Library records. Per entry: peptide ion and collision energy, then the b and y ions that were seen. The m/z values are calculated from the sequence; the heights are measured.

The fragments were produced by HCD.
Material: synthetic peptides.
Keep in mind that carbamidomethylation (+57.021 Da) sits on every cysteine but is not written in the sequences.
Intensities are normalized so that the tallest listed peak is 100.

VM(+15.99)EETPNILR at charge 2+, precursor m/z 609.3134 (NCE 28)
175.12 7 y1
247.11 29 b2
288.20 6 y2
306.70 3 y5^2
376.15 10 b3
401.29 2 y3
505.20 4 b4
515.33 2 y4
559.78 18 y9^2
606.24 2 b5
612.38 45 y5
713.43 33 y6
842.47 31 y7
971.52 100 y8
1118.55 4 y9

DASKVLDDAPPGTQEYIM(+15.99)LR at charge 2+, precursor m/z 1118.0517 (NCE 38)
175.12 21 y1
187.07 21 b2
274.10 19 b3
288.20 12 y2
402.20 33 b4
435.24 5 y3
501.27 100 b5
612.31 5 y10^2
614.35 29 b6
660.83 26 y11^2
711.39 21 y5
729.38 26 b7
844.40 12 b8
915.44 12 b9
1126.56 5 y9
1223.61 19 y10
1320.66 62 y11
1391.70 19 y12
1506.73 2 y13
1621.75 5 y14

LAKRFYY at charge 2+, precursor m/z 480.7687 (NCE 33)
182.08 33 y1
185.13 14 b2
308.70 1 b5^2
345.14 6 y2
388.71 16 y5^2
390.23 8 b6^2
424.23 39 y6^2
469.32 10 b4
616.39 8 b5
648.31 24 y4
776.41 77 y5
779.46 14 b6
847.45 100 y6

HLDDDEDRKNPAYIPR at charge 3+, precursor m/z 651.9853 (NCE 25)
175.12 2 y1
251.15 42 b2
272.17 2 y2
358.71 2 y6^2
366.18 5 b3
481.20 7 b4
548.32 1 y4
557.83 12 y9^2
562.75 5 b9^2
596.23 6 b5
615.34 16 y10^2
619.77 8 b10^2
679.86 17 y11^2
703.82 3 b12^2
716.41 7 y6
725.27 8 b6
737.38 14 y12^2
785.35 1 b13^2
794.89 15 y13^2
830.45 2 y7
840.30 3 b7
841.89 4 b14^2
852.40 100 y14^2
890.42 1 b15^2
908.94 47 y15^2
958.55 3 y8

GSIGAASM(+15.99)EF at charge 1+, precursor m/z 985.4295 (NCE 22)
295.13 5 y2
386.20 6 b5
442.16 34 y3
457.24 26 b6
529.20 92 y4
544.27 27 b7
600.23 60 y5
671.27 27 y6
691.31 49 b8
728.29 100 y7
820.35 100 b9
841.38 46 y8
928.41 2 y9

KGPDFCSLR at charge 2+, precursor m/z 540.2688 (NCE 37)
175.12 16 y1
186.12 5 b2
288.20 3 y2
375.24 7 y3
398.20 3 b4
447.71 20 y7^2
476.22 2 y8^2
535.27 15 y4
545.27 1 b5
682.33 58 y5
792.33 2 b7
797.36 35 y6
894.41 31 y7
905.42 1 b8
951.44 100 y8

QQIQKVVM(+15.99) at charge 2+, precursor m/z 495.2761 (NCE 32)
166.05 100 y1
257.12 14 b2
265.12 56 y2
364.19 8 y3
367.22 9 y6^2
370.21 6 b3
492.29 45 y4
498.27 3 b4
620.34 49 y5
725.43 4 b6
733.43 41 y6
824.50 3 b7
861.49 1 y7

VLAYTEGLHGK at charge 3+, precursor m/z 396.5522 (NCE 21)
204.13 7 y2
213.16 32 b2
256.15 2 y5^2
284.20 4 b3
341.19 6 y3
371.20 18 y7^2
452.73 35 y8^2
454.28 1 y4
488.25 100 y9^2
511.30 16 y5
544.79 38 y10^2
640.34 15 y6
741.39 45 y7
904.45 9 y8
975.49 2 y9

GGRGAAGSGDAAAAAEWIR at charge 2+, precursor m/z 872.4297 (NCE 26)
175.12 15 y1
271.15 13 b3
474.28 21 y3
635.79 10 b16^2
728.83 8 b17^2
745.40 10 y6
786.35 100 b10
815.41 8 y17^2
857.39 7 b11
958.51 96 y9
999.46 9 b13
1070.50 7 b14
1217.59 7 y12
1270.58 32 b16
1274.61 14 y13
1416.69 8 y15
1456.66 10 b17
1473.71 11 y16
1569.74 21 b18

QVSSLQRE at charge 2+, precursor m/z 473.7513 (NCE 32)
228.13 4 b2
273.16 1 y4^2
304.16 9 y2
316.67 2 y5^2
360.19 1 y6^2
400.22 7 b7^2
432.22 25 y3
545.30 22 y4
632.34 27 y5
719.37 100 y6
818.44 6 y7

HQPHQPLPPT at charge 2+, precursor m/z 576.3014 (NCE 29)
217.12 13 y2
266.12 9 b2
314.17 100 y3
314.65 9 b5^2
363.18 10 b3
419.72 21 b7^2
468.25 10 b8^2
500.24 3 b4
516.77 2 b9^2
524.31 3 y5
628.30 12 b5
725.35 1 b6
838.43 44 b7
886.48 5 y8

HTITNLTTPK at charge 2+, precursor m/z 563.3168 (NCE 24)
147.11 17 y1
239.11 82 b2
244.17 87 y2
345.21 13 y3
352.20 8 b3
673.39 7 y6
680.37 8 b6
774.44 31 y7
781.42 9 b7
882.47 35 b8
887.52 100 y8
988.57 90 y9

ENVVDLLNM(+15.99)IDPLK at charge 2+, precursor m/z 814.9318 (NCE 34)
147.11 1 y1
244.09 100 b2
260.20 27 y2
343.16 48 b3
357.25 1 y3
442.23 4 b4
557.26 4 b5
585.36 15 y5
670.34 3 b6
732.40 6 y6
783.42 4 b7
846.44 21 y7
959.52 18 y8
1072.61 10 y9
1187.63 24 y10
1286.70 17 y11

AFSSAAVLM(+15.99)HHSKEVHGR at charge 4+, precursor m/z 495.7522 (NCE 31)
175.12 9 y1
219.11 44 b2
232.14 7 y2
234.64 2 y4^2
306.14 7 b3
369.20 16 y3
406.72 8 y7^2
411.87 2 y10^3
449.56 15 y11^3
464.21 2 b5
468.27 12 y4
475.25 23 y8^2
482.59 13 y12^3
506.26 39 y13^3
529.94 41 y14^3
543.78 35 y9^2
558.95 29 y15^3
587.97 46 y16^3
597.31 15 y5
617.30 38 y10^2
634.32 9 b7
673.84 100 y11^2
723.38 72 y12^2
758.89 69 y13^2
794.41 47 y14^2
812.44 22 y7
837.93 11 y15^2
881.44 2 y16^2
949.50 13 y8
1086.56 6 y9